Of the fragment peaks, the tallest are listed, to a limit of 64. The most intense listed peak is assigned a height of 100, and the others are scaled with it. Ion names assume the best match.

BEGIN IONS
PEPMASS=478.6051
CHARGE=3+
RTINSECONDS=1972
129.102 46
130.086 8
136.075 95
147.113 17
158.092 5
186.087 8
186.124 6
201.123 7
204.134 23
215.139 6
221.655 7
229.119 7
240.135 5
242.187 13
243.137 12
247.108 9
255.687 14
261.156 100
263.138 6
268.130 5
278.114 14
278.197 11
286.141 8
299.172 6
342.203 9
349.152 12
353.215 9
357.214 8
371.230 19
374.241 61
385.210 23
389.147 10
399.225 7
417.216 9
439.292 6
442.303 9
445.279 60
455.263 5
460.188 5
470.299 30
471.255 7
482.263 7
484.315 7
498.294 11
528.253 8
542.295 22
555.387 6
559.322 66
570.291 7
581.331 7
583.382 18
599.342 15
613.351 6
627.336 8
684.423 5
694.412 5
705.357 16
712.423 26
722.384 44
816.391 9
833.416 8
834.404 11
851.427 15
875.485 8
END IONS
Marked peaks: y1-18 129.102; y1-17 130.086; Imm-Y 136.075; y1 147.113; int(NA-28) 158.092; int(NA) 186.087; y2-18 186.124; int(EV-28) 201.123; y2 204.134; int(EV) 229.119; b2 242.187; y3 261.156; int(YN) 278.114; int(NAL) 299.172; int(EVL) 342.203; int(YNA) 349.152; b3-18 353.215; y4-17 357.214; b3 371.230; y4 374.241; y8-18^2+ 417.216; a4 442.303; y5 445.279; b4 470.299; y6-17 542.295; a5 555.387; y6 559.322; b5 583.382; b6-18 694.412; y7-17 705.357; b6 712.423; y7 722.384; y8-18 833.416; y8-17 834.404; y8 851.427; b7 875.485
Ranked matches:
#1 LKEVLEYNALGGK 0.99
Modifications: none
Calculated mass: 1432.7926 Da
Precursor error: +0.6 ppm
Backbone bonds with an ion: 11 of 12
From protein: Farnesyl pyrophosphate synthase (Fdps, Q920E5)
Residues: 45-57
Species: Mus musculus
Order taken from the database: L1-K2

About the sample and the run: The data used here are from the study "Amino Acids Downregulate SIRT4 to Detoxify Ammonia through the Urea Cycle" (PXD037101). Sample from Mus musculus. The sample: material: liver; extract: carbamyl-lysine peptide immunoenrichment. The proteins had been digested by trypsin. Precursors were fragmented using HCD; instrument: Orbitrap Fusion Lumos.